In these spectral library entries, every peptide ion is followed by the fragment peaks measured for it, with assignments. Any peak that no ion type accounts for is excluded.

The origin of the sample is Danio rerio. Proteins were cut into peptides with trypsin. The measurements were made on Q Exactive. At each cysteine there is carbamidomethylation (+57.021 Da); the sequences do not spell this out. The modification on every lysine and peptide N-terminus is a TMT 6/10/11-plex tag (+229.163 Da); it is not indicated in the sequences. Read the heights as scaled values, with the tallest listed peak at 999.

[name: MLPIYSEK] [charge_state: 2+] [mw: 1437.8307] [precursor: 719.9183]
mz  I(rel)  annotation
136.076  78  Imm-Y
230.170  999  tag ion
333.216  232  a1
361.211  588  b1
376.276  338  y1
446.298  89  a2
474.294  339  b2
592.350  104  y3
755.414  110  y4
965.551  239  y6
Probability correct: 99%

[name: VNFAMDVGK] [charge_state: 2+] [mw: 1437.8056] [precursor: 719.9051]
mz  I(rel)  annotation
120.081  135  Imm-F
230.170  999  tag ion
301.244  113  a1
329.239  129  b1
376.275  224  y1
433.298  81  y2
443.282  110  b2
532.367  105  y3
562.355  46  a3
661.386  38  b4
778.432  32  y5
907.457  105  b6
Probability correct: 99%

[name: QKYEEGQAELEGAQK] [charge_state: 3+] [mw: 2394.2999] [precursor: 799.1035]
mz  I(rel)  annotation
230.170  999  tag ion
330.234  115  a1
358.228  126  b1
358.248  85  b2++
376.276  458  y1
487.307  115  y2-NH3
504.300  227  b4++
504.335  249  y2
568.822  180  b5++
575.371  190  y3
597.331  171  b6++
632.393  616  y4
661.362  647  b7++
696.880  345  b8++
743.426  95  y5-H2O
761.403  442  b9++
761.903  457  b9++ M+1
817.942  85  b10++
874.520  265  y6
1003.562  182  y7
1007.595  87  b4
1136.636  104  b5
Probability correct: 99%

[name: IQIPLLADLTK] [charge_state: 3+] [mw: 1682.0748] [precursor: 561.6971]
mz  I(rel)  annotation
230.171  306  tag ion
343.254  150  b1
376.275  352  y1
471.315  769  b2
477.324  383  y2
584.398  999  b3
590.407  107  y3
794.534  255  b5
Probability correct: 99%